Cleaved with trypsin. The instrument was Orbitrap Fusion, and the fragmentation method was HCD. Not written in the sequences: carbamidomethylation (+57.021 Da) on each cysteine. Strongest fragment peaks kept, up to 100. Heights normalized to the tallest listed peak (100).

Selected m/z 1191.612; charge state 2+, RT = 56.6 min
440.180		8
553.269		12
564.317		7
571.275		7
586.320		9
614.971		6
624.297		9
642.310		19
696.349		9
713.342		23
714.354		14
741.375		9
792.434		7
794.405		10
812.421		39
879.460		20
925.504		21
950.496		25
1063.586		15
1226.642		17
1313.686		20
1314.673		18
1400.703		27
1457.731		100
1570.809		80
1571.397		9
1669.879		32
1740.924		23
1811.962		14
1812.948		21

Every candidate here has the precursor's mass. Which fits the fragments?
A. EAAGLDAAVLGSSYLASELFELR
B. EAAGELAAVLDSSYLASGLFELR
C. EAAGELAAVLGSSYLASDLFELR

C, sequence EAAGELAAVLGSSYLASDLFELR. Match counts for b and y ions: 1 for A, 11 for B and 18 for C.

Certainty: 99%
Peak identities: 564.317 y4 | 792.434 y6 | 879.460 y7 | 950.496 y8 | 1063.586 y9 | 1226.642 y10 | 1313.686 y11 | 1400.703 y12 | 1457.731 y13 | 1570.809 y14 | 1669.879 y15 | 1740.924 y16 | 1811.962 y17 | 571.275 b6 | 642.310 b7 | 713.342 b8 | 812.421 b9 | 925.504 b10 | 440.180 b5-H2O | 553.269 b6-H2O | 624.297 b7-H2O | 794.405 b9-H2O